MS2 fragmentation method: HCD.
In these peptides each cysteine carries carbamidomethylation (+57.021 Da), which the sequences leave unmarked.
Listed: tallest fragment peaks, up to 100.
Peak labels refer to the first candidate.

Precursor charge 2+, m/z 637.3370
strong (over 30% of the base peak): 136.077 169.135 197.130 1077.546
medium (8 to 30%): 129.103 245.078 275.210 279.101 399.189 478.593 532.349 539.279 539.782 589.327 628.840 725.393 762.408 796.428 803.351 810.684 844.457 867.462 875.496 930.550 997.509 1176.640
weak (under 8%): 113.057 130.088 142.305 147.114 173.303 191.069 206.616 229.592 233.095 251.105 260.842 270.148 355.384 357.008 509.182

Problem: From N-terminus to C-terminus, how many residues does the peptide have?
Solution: A total of 11 residues.

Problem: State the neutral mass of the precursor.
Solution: 1272.659 Da, found by subtracting 1.00728 from the m/z and multiplying the difference by 2.

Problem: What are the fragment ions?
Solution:
| m/z | ion |
|---|---|
| 1077.546 | y9 |
| 169.135 | a2 |
| 197.130 | b2 |
| 129.103 | y1-H2O |
| 539.279 | y9²⁺ |
| 762.408 | y6 |
| 399.189 | b4 |
| 532.349 | y4 |
| 275.210 | y2 |
| 875.496 | y7 |
| 130.088 | y1-NH3 |
| 147.114 | y1 |

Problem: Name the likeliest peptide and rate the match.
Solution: {"PVSDIN[Deamidated]DKEKK": 0.90}

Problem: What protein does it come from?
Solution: Amidophosphoribosyltransferase (PPAT, Q06203), residues 213 to 223.

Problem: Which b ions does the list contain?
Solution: b2 and b4.

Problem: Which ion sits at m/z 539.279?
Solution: That peak, m/z 539.279, is y9²⁺: the last 9 residues (SDINDKEKK), charge 2+.